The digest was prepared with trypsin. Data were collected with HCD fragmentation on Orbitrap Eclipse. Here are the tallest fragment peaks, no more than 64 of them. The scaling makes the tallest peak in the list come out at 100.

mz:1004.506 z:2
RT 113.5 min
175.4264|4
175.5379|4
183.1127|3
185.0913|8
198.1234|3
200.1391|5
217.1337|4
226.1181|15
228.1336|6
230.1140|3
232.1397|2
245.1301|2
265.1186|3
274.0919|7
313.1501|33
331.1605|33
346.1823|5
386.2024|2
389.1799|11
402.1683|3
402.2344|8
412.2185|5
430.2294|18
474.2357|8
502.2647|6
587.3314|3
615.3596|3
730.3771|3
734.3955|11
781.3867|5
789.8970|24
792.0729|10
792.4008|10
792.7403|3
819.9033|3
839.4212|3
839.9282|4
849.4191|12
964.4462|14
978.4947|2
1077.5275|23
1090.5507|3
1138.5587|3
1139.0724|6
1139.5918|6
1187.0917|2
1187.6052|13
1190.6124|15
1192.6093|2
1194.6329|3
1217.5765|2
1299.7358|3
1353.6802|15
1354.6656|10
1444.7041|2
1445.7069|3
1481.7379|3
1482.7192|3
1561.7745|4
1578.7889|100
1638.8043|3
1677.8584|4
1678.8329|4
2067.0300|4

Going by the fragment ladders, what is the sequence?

Taking the precursor at m/z 1004.506 with its charge of 2+, we get a neutral mass of 2006.997 Da.

y series, C-terminal end first, starting from the mass of water plus a proton (19.018):
y2 232.1397: +213.1219 = possibly G + R, or N + V (order not shown)
y3 346.1823: +114.0426 = N
y4 474.2357: +128.0534 = Q
y5 587.3314: +113.0957 = L/I
y6 734.3955: +147.0641 = F
y7 849.4191: +115.0236 = D
y8 964.4462: +115.0271 = D
y9 1077.5275: +113.0813 = L/I
y10 1190.6124: +113.0849 = L/I
y11 1353.6802: +163.0678 = Y
y12 1481.7379: +128.0577 = Q
y13 1578.7889: +97.0510 = P
y14 1677.8584: +99.0695 = V
The whole peptide (MH+) lies 330.15 above the last y ion, matching an unresolved gap

Reading from the N-terminal end, the b series starts at a proton (1.007):
b 331.1605: +330.1532 = an unresolved gap
b 430.2294: +99.0689 = V

That gives {330.1532}VPQYLLDDFLQN{213.1219}; these steps do not settle the rest. Each L may be isoleucine.

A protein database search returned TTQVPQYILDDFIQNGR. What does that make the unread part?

330.1532: TTQ, 330.154 by calculation
213.1219: GR, 213.123 by calculation
The peptide's calculated mass is 2007.006 Da.

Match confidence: 99%
Peak assignments: {"y2": 232.14, "y3": 346.18, "y4": 474.24, "y5": 587.33, "y6": 734.40, "y7": 849.42, "y8": 964.45, "y9": 1077.53, "y10": 1190.61, "y11": 1353.68, "y12": 1481.74, "y13": 1578.79, "y13^2+": 789.90, "y14": 1677.86, "b3": 331.16, "b4": 430.23, "y13-NH3": 1561.77, "y13-NH3^2+": 781.39, "b2-H2O": 185.09, "b3-H2O": 313.15, "b4-H2O": 412.22, "a4": 402.23, "PQ-CO internal": 198.12, "QV-CO internal": 200.14, "PQ internal": 226.12, "QV internal": 228.13, "TQ internal": 230.11, "PQY internal": 389.18, "PQYI internal": 502.26, "PQYILD internal": 730.38}